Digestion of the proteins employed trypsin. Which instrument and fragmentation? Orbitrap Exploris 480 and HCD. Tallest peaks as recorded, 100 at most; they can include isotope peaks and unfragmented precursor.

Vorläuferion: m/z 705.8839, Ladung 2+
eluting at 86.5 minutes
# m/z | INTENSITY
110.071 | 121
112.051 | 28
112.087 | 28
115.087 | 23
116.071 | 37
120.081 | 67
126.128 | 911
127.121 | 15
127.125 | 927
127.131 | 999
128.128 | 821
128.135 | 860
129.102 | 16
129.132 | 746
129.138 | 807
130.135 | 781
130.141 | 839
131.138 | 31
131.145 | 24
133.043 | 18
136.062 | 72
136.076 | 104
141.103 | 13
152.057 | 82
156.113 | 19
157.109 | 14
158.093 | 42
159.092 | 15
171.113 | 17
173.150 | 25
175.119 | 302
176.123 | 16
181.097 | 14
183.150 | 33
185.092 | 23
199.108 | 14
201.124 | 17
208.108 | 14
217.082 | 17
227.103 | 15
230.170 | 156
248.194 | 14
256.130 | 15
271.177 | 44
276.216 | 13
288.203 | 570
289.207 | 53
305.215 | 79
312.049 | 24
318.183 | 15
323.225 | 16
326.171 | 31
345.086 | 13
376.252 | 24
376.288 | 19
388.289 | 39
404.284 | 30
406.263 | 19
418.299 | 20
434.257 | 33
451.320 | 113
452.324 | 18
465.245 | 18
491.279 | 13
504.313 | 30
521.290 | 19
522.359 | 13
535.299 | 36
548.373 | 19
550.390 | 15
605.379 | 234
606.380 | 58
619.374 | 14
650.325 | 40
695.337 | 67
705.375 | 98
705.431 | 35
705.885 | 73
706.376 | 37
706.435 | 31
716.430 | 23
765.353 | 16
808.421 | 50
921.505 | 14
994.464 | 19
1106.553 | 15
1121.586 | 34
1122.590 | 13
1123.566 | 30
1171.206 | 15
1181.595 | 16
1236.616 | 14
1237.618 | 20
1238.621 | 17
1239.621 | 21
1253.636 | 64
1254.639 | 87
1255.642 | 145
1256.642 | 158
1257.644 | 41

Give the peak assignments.
175.119 [y1 +R] | 288.203 [y2 +I] | 716.430 [y6] | 465.245 [b1 +[TMTpro]-C[Carbamidomethyl]] | 695.337 [b3 +TE] | 808.421 [b4 +L] | 921.505 [b5 +I] | 1123.566 [b7 +SD] | 157.109 [y1-H2O] | 158.093 [y1-NH3] | 271.177 [y2-NH3] | 705.885 [parent^2] | 112.087 [imm(R-NH3)] | 133.043 [imm(C(cam))] | 305.215 [whole tag] | 126.128 [reporter] | 127.121 [reporter] | 127.125 [reporter] | 127.131 [reporter] | 128.128 [reporter] | 128.135 [reporter] | 129.132 [reporter] | 129.138 [reporter] | 130.135 [reporter] | 130.141 [reporter] | 131.138 [reporter] | 131.145 [reporter] | 176.123 [y1 isotope] | 289.207 [y2 isotope]

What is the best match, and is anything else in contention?
[TMTpro]-C[Carbamidomethyl]TELISDIR
Est. probability: 0.98

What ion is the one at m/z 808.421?
m/z 808.421 is identified as b4, representing the first 4 residues (CTEL), charge 1+.

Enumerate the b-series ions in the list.
b1, b3, b4, b5 and b7.

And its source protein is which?
Nebulette (NEBL, O76041), residues 45 to 53.